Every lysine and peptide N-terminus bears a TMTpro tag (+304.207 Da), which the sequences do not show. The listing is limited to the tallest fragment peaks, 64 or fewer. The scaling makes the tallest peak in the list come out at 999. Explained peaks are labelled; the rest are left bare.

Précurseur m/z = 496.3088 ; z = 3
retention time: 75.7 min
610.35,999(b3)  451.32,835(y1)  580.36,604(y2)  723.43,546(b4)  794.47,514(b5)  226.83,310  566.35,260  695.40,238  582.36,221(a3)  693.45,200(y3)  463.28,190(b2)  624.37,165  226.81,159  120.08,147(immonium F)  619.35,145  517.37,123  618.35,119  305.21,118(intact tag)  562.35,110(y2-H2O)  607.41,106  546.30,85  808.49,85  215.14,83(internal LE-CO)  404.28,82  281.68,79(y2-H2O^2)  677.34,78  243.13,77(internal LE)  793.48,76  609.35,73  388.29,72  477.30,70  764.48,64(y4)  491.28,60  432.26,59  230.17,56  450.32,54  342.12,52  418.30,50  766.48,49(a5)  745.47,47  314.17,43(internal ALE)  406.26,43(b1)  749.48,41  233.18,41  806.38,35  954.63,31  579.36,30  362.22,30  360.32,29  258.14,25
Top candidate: TGFLALEK
Confidence: high, 99%
Alternatives: none
Modified residues: only the fixed ones | Error: -0.4 ppm | Cleavages seen: 7 of 7 | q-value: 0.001 | Protein match: Tetratricopeptide repeat protein (Bd3409, Q6MHX5) | Organism: Bdellovibrio bacteriovorus | Residues whose order the peaks leave open: none

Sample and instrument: The analysed material came from Bdellovibrio bacteriovorus HD100. Protease for the digest: trypsin. Run on Orbitrap Fusion Lumos.